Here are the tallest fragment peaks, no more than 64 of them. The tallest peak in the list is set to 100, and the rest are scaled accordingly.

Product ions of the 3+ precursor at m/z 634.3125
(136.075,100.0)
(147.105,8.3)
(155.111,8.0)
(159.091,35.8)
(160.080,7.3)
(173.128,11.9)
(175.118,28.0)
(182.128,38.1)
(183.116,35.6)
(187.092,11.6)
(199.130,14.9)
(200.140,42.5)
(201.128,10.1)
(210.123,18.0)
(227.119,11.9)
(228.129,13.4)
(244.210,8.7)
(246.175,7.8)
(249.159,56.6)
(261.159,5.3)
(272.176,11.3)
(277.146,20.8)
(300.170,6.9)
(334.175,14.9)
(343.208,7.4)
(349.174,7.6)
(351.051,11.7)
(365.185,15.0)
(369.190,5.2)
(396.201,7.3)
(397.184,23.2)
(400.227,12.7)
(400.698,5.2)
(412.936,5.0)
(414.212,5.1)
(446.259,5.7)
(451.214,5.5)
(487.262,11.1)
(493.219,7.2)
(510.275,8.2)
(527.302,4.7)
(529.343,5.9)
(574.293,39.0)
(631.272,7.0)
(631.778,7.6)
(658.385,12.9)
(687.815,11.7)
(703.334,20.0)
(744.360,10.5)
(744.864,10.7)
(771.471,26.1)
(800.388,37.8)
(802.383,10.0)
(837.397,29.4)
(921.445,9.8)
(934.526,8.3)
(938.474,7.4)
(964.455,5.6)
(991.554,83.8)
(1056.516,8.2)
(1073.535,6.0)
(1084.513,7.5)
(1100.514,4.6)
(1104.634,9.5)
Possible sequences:
- QVWLLFEYPESSGPAR plus a sodium ion in place of a proton (+21.982 Da), site not determined (probable)
Precursor neutral mass: 1899.916 Da
Peak identities:
175.118 → y1+
343.208 → y3+
400.227 → y4+
487.262 → y5+
574.293 → y6+
703.334 → y7+
800.388 → y8+
400.698 → y8++
631.272 → y11++
687.815 → y12++
744.360 → y13++
837.397 → y14++
414.212 → b3+
527.302 → b4+
938.474 → b7+
210.123 → b2-H2O+
396.201 → b3-H2O+
397.184 → b3-NH3+
510.275 → b4-NH3+
921.445 → b7-NH3+
1084.513 → b8-NH3+
200.140 → a2+
261.159 → int. LF
272.176 → int. WL-CO
300.170 → int. WL
136.075 → Imm-Y
159.091 → Imm-W
631.778 → y11++ iso1
744.864 → y13++ iso1

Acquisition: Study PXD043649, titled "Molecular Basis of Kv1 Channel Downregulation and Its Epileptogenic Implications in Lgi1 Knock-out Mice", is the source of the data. The analysed material came from Mus musculus. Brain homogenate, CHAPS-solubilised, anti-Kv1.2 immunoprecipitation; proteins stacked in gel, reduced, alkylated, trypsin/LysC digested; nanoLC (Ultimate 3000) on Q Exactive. Conditions of this sample: extract: anti-Kv1.2 immunoprecipitate (CHAPS-solubilised). Proteins were digested with trypsin. The experiment used Q Exactive as its mass spectrometer.